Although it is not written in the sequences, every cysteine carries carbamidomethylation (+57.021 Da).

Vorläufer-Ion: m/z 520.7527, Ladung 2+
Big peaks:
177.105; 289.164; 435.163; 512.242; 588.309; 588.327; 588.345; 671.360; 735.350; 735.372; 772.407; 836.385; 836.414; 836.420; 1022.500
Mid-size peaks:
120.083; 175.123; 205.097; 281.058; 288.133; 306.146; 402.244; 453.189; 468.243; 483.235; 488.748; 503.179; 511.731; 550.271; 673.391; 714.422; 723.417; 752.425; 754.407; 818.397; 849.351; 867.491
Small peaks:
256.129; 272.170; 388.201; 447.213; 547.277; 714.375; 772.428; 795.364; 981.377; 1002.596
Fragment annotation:
* 120.083 = immonium F
* 177.105 = a2+
* 205.097 = b2+
* 288.133 = b3-H2O+
* 289.164 = y2+
* 306.146 = b3+
* 402.244 = y3+
* 435.163 = b4-H2O+
* 453.189 = b4+
* 483.235 = y7-H2O++
* 512.242 = parent-NH3++
* 588.327 = y4+
* 735.350 = y5+
* 818.397 = y6-H2O+
* 836.414 = y6+
* 849.351 = b7-NH3+
Candidate: GFTM(ox)WINR
Confidence: 99%
Modified residues: oxidation on M4; Molecular formula: C47H69N13O12S; Mass error: -0.1 ppm; Matched intensity: 40%; Bond coverage: 5 of 7; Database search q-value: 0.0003; From protein: L-plastin (D915_003637, A0A4E0RUN6); Protein's organism: Fasciola hepatica; Residues whose order the peaks leave open: G1-F2, N7-R8

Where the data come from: The origin of the sample is Fasciola hepatica. Extracellular vesicles from 5 h adult worm excretory-secretory culture, concentrated by gravity flow dialysis (1000 kDa) and 0.2 µm filtered; in-solution trypsin digestion, C18 stage tip, nanoLC-ESI-MS/MS on Orbitrap Fusion, Mascot/Scaffold search. The sample: material: extracellular vesicles from excretory-secretory products; time: adult stage, 5 h culture; extract: gravity flow dialysis isolation. Protein cleavage by trypsin.